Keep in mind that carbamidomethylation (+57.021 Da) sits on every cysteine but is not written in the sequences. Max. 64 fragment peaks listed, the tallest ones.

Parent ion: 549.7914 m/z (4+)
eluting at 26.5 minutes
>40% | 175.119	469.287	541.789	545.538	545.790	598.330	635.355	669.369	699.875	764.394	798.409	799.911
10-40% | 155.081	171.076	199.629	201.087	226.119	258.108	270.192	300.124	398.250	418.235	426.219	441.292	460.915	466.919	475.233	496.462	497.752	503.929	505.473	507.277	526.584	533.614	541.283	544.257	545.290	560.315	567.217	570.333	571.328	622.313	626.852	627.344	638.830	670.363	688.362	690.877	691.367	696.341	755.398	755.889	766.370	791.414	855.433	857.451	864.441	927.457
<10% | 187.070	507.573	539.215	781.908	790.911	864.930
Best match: RLQAEAEEQKRPAEEQKR
Confidence: 99%
Molecular formula: C90H154N32O32
Calculated mass: 2195.1407 Da
Precursor error: -1.9 ppm
Share of listed intensity explained: 69%
Bonds covered: 12 of 17
Source protein: LIM domain only protein 7 (LMO7, Q8WWI1)
Organism: Homo sapiens
Residues whose order the peaks leave open: R1-L2, P12-E14, E15-K17
Fragment annotation:
175.119 → y1
199.629 → b3^2+
201.087 → AE internal
258.108 → EQ internal
270.192 → b2
398.250 → b3
441.292 → a4
466.919 → y11^3+
469.287 → b4
507.277 → y8^2+
533.614 → y13^3+
545.290 → precursor-H2O^4+
545.538 → precursor-NH3^4+
545.790 → precursor-NH3^4+ M+1
560.315 → y4
570.333 → a5
571.328 → y9^2+
598.330 → b5
635.355 → y10^2+
669.369 → b6
670.363 → b11^2+
690.877 → y11-H2O^2+
691.367 → y11-NH3^2+
699.875 → y11^2+
755.398 → y12-H2O^2+
755.889 → y12-NH3^2+
764.394 → y12^2+
790.911 → y13-H2O^2+
791.414 → y13-H2O^2+ M+1
798.409 → b7
799.911 → y13^2+
855.433 → y14-H2O^2+
857.451 → y7
864.441 → y14^2+
927.457 → b8

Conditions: The sample under study is from Homo sapiens. Conditions of this sample: material: lung tissue; clinical group: lung adenocarcinoma tumor; method: nanoLC-MS/MS, Q Exactive Plus, data-dependent, label-free. Digestion of the proteins employed trypsin. Note that fragmentation was by HCD.